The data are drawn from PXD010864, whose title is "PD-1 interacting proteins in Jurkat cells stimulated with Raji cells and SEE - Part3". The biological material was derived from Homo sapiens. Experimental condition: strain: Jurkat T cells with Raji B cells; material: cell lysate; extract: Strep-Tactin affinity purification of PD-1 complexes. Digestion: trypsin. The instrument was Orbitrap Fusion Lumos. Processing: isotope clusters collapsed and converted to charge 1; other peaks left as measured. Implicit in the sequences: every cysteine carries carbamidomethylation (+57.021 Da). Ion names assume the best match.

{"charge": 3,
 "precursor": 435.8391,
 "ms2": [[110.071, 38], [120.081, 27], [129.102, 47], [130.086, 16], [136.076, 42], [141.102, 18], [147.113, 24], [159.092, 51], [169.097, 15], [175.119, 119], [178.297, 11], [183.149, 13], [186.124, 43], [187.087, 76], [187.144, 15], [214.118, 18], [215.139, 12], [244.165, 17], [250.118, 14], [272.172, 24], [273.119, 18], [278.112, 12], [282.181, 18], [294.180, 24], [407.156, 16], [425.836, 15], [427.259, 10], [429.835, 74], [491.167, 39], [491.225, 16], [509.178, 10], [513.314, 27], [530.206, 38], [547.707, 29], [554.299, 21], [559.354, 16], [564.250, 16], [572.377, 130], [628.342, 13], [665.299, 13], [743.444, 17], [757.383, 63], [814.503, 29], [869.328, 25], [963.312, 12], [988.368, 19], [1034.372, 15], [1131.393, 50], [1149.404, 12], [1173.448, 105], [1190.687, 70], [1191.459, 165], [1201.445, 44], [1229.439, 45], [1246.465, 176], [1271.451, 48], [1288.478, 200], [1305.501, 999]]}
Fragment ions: nothing assigned
Possible sequences: unassigned